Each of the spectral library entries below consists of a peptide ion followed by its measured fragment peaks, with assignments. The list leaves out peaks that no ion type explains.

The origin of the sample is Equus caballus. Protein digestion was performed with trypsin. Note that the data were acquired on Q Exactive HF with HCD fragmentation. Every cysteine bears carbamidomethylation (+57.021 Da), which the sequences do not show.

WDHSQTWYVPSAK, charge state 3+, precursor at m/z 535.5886
BEGIN PEAKS
101.07 (6.3) (immonium Q),
110.07 (10.4) (immonium H),
129.10 (25.1) (y1-H2O+),
130.09 (9.2) (y1-NH3+),
136.08 (43.0) (immonium Y),
147.11 (16.3) (y1+),
159.08 (5.1) (internal-SA),
159.09 (66.9) (immonium W),
185.09 (5.7) (internal-PS),
198.09 (8.1) (internal-SQ-H2O),
200.14 (7.0) (y2-H2O+),
201.12 (5.0) (y2-NH3+),
216.10 (9.8) (internal-SQ),
218.15 (13.7) (y2+),
238.12 (11.1) (internal-PSA-H2O),
256.13 (7.9) (internal-PSA),
305.18 (15.3) (y3+),
384.22 (12.4) (y4-H2O+),
402.23 (100.0) (y4+),
439.17 (6.9) (b3+),
501.30 (19.6) (y5+),
664.37 (22.6) (y6+),
737.29 (10.3) (b6-H2O+),
738.29 (5.7) (b6-NH3+),
755.31 (8.2) (b6+)
END PEAKS
Probability: 99%

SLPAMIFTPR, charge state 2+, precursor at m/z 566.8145
BEGIN PEAKS
120.08 (100.0) (immonium F),
158.09 (12.1) (y1-NH3+),
173.13 (39.4) (a2+),
175.12 (39.6) (y1+),
201.12 (13.4) (b2+),
272.17 (8.3) (y2+),
300.14 (22.0) (internal-PAM),
409.22 (8.4) (y7-H2O++),
466.75 (10.5) (y8++),
520.29 (34.9) (y4+),
633.37 (29.0) (y5+),
764.41 (47.8) (y6+),
835.45 (38.3) (y7+),
932.50 (33.5) (y8+)
END PEAKS
Probability: 99%

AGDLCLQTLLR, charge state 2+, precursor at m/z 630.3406
BEGIN PEAKS
101.07 (10.0) (a2+),
129.07 (9.1) (b2+),
133.04 (11.5) (immonium C(cam)),
158.09 (7.1) (y1-NH3+),
175.12 (42.4) (y1+),
244.09 (76.6) (b3+),
286.14 (7.6) (internal-GDL),
288.20 (14.6) (y2+),
329.18 (20.4) (a4+),
357.18 (13.3) (b4+),
401.29 (9.7) (y3+),
502.33 (30.0) (y4+),
613.36 (7.7) (y5-NH3+),
743.48 (78.3) (y6+),
903.51 (100.0) (y7+),
1016.59 (16.2) (y8+)
END PEAKS
Probability: 99%